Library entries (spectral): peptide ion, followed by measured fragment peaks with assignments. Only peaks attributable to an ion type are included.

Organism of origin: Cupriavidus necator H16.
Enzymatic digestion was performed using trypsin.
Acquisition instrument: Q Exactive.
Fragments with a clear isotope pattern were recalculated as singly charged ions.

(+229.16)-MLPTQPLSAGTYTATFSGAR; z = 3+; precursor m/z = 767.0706
101.072 <22> <Imm-Q>
112.088 <12> <Imm-R-17>
120.082 <25> <Imm-F>
136.077 <38> <Imm-Y>
158.093 <13> <y1-17>
159.077 <8> <int(SA)>
175.120 <42> <y1>
183.150 <38> <int(LP-28)>
211.145 <18> <int(LP)>
230.171 <77> <intact tag>
280.168 <25> <int(PLS-18)>
298.178 <14> <int(PLS)>
361.212 <21> <b1>
390.211 <7> <y4>
446.306 <12> <a2>
474.297 <77> <b2>
638.329 <13> <y6>
654.386 <46> <b4-18>
672.397 <24> <b4>
709.363 <16> <y7>
772.462 <20> <a5>
782.447 <31> <b5-18>
800.456 <100> <b5>
810.412 <25> <y8>
897.511 <8> <b6>
973.475 <18> <y9>
1074.529 <8> <y10>
1113.534 <10> <y11-18>
1131.545 <32> <y11>
1202.582 <17> <y12>
1271.604 <14> <y13-18>
1289.615 <32> <y13>
1499.746 <9> <y15>
Conf.: 0.99

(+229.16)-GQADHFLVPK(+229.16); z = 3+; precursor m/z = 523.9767
101.072 <5> <Imm-Q>
110.072 <74> <Imm-H>
120.082 <40> <Imm-F>
230.172 <94> <intact tag>
376.278 <64> <y1>
473.332 <82> <y2>
572.401 <7> <y3>
601.317 <55> <b4>
685.484 <14> <y4>
710.383 <46> <a5>
738.378 <100> <b5>
857.452 <13> <a6>
885.447 <22> <b6>
Conf.: 0.99

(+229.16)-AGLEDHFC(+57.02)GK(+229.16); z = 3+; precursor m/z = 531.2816
102.056 <7> <Imm-E>
110.072 <52> <Imm-H>
120.082 <20> <Imm-F>
230.171 <100> <intact tag>
273.214 <5> <a1>
301.210 <11> <b1>
358.231 <6> <b2>
376.277 <34> <y1>
433.299 <17> <y2>
471.315 <6> <b3>
593.330 <14> <y3>
600.355 <6> <b4>
715.384 <27> <b5>
740.398 <7> <y4>
824.449 <7> <a6>
852.444 <9> <b6>
Conf.: 0.99